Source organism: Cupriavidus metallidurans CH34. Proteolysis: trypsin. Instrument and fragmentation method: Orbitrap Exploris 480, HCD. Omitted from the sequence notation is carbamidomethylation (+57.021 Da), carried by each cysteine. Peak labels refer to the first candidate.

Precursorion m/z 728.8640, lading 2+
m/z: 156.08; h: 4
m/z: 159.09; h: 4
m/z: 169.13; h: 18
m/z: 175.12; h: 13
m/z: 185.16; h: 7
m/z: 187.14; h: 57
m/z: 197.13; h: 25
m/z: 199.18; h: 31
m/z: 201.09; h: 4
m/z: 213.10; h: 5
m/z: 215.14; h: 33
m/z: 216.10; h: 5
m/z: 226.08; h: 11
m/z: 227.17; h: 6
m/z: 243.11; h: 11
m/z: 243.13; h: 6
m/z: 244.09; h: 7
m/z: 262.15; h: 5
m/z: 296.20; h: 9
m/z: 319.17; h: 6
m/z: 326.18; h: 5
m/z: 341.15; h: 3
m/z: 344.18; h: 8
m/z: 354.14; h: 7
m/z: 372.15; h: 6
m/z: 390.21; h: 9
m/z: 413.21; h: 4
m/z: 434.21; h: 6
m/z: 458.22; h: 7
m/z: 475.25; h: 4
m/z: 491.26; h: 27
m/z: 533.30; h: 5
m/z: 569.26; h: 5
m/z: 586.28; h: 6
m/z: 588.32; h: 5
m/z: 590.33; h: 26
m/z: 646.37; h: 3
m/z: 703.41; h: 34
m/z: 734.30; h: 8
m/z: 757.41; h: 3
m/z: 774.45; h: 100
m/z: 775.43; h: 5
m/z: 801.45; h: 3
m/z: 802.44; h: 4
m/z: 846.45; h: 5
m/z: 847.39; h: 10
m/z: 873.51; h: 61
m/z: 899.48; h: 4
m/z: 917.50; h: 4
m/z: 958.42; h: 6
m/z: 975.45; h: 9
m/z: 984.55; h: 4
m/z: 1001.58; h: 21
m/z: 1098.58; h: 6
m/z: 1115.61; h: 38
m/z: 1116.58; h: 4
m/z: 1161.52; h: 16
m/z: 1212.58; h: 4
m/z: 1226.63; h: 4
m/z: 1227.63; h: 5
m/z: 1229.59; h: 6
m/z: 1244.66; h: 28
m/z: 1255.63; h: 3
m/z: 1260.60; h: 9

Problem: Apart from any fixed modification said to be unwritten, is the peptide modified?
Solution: No modifications to list.

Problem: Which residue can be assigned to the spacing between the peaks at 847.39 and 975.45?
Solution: The separation is 128.06, consistent with glutamine (Q) at residue mass 128.06.

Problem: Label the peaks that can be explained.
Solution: [(175.12, "y1"), (262.15, "y2"), (319.17, "y3"), (734.30, "y7"), (847.39, "y8"), (975.45, "y9"), (1161.52, "y10"), (1260.60, "y11"), (197.13, "b2"), (296.20, "b3"), (958.42, "y9-NH3"), (169.13, "a2"), (159.09, "imm W")]

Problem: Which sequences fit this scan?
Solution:
* PVVWQIANDDGSR - very strong, 99%

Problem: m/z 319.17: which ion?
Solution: What appears at m/z 319.17 is y3, namely the last 3 residues (GSR), charge 1+.

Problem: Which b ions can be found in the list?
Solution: b2 and b3.

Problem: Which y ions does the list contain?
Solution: y1, y2, y3, y7, y8, y9, y10 and y11.

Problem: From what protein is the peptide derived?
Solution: Membrane-bound lytic murein transglycosylase B (mltB, Q1LQF8), residues 306 to 318.